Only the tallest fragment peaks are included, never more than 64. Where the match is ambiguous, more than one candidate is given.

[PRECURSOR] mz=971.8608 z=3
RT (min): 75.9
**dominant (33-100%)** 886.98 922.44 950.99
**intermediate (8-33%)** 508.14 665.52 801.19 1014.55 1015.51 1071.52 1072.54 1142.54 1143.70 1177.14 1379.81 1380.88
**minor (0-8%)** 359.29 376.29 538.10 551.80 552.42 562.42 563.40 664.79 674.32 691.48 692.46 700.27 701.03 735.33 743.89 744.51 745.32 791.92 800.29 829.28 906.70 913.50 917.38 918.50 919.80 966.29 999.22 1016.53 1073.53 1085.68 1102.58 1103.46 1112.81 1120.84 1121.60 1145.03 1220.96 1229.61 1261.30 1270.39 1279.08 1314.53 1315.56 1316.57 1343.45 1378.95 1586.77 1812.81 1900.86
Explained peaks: 950.99 b15++ | 922.44 b14++ | 1142.54 y9 | 1014.55 y7 | 508.14 y7++ | 1071.52 y8 | 551.80 b6++ | 562.42 y3 | 917.38 y6 | 664.79 b8++ | 1102.58 b6 | 1314.53 y11 | 376.29 y1 | 1315.56 y11 M+1 | 743.89 b10++ | 1103.46 b6 M+1 | 999.22 b16++ | 906.70 y16++ | 1120.84 y18++ | 800.29 b11++ | 700.27 b9++ | 563.40 y3 M+1
Best hit: [TMT6plex]-EVSEAK[TMT6plex]PEASLGDAGPPEESVK[TMT6plex] [very strong, 99%]
Molecular formula: C118[13C]12H212N27[15N]3O44 | Theoretical neutral mass: 2912.5587 Da | Explained intensity: 39% | Cleavages seen: 12 of 21 | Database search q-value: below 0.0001 | From protein: Eukaryotic peptide chain release factor GTP-binding subunit ERF3B (Gspt2, Q149F3) | Protein's organism: Mus musculus | Measured neutral mass: 2912.561 Da

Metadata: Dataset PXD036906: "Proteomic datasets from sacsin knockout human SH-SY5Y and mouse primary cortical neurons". The sample was taken from Mus musculus. The peptides result from digestion with trypsin. MS/MS fragmentation: CID. Fragment m/z values are accurate only to about 0.5.